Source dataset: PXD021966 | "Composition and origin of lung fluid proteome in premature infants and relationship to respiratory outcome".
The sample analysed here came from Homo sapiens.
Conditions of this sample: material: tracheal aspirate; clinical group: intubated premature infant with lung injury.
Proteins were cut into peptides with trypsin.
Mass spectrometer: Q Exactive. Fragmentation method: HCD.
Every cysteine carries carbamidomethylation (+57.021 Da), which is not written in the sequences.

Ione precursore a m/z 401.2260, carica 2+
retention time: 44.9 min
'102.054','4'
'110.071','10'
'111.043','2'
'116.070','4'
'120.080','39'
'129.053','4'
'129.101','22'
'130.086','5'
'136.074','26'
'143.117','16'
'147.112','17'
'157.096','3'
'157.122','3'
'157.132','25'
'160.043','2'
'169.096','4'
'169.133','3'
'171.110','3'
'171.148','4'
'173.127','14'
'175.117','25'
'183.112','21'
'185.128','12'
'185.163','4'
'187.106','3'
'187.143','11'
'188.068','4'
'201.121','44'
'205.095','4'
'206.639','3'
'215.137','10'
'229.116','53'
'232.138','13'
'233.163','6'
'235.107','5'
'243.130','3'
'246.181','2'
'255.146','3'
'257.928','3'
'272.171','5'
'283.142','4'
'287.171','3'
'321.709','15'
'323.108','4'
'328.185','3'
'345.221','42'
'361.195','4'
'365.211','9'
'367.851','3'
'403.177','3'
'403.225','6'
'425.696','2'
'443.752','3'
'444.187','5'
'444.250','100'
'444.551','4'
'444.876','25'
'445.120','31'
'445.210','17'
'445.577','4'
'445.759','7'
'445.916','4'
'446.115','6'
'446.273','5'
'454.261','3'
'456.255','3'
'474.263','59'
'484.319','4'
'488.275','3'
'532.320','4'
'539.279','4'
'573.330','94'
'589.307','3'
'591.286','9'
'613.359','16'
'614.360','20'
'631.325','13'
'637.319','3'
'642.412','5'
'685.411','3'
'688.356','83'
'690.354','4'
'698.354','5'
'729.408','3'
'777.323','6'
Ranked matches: {"LDVELGR": "near certain, 99%"}
Calculated mass: 800.4392 Da
Matched intensity: 39%
Cleavages seen: 6 of 6
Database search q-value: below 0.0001
Protein match: Cystatin-C (CST3, P01034)
Residues: 90-96
Stretches of unproven order: none
Annotation: [(102.054, "Imm-E"), (175.117, "y1+"), (201.121, "a2+"), (229.116, "b2+"), (232.138, "y2+"), (287.171, "y5++"), (328.185, "b3+"), (345.221, "y3+"), (456.255, "y4-H2O+"), (474.263, "y4+"), (573.330, "y5+"), (688.356, "y6+")]